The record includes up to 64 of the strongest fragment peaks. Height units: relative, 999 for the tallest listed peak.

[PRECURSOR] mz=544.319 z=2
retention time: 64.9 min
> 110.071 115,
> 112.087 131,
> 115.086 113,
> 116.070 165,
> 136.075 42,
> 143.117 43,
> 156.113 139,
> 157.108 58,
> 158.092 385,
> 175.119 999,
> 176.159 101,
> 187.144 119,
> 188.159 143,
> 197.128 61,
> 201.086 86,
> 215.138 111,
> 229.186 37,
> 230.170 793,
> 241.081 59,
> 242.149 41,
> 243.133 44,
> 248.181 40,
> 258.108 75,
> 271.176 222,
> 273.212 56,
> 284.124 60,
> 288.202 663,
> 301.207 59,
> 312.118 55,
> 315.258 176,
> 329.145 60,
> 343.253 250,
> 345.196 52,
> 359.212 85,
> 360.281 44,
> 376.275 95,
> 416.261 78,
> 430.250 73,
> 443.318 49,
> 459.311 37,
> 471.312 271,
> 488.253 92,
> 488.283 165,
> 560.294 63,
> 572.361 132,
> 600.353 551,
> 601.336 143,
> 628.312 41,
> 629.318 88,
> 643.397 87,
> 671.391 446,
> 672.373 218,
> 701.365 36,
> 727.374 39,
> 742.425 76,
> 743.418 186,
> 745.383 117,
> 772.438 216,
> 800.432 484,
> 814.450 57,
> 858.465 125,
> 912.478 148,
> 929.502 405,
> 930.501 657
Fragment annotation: imm. R-NH3 at 112.087, y1-H2O at 157.108, y1-NH3 at 158.092, y1 at 175.119, int EA at 201.086, int EL-CO at 215.138, cleaved tag at 230.170, int EL at 243.133, int QE at 258.108, y2-NH3 at 271.176, y2 at 288.202, a1 at 315.258, int QEA at 329.145, b1 at 343.253, a2 at 443.318, b2 at 471.312, y4 at 488.283, a3 at 572.361, b3 at 600.353, a4 at 643.397, b4 at 671.391, y6-H2O at 727.374, y6 at 745.383, a5 at 772.438, b5 at 800.432
Match: [TMT6plex]-LQEAELR [0.95]
Modified residues: a TMT 6/10/11-plex tag on the N-terminus; Calculated mass: 1086.6236 Da; Cleavages seen: 6 of 6; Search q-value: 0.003; Protein: A-kinase anchor protein 17A (AKAP17A, Q02040); Residues: 409-415; Stretches of unproven order: none

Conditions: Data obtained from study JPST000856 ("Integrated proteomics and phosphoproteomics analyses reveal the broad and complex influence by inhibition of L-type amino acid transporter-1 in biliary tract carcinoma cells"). The sample analysed here came from Homo sapiens. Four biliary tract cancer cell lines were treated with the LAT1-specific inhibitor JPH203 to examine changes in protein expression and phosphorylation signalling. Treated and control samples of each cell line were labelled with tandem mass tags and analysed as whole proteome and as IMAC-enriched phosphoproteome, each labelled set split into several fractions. The sample: strain: KKU-213; material: biliary tract cancer cells; extract: whole proteome. Digest: trypsin. The instrument in this experiment was Q Exactive.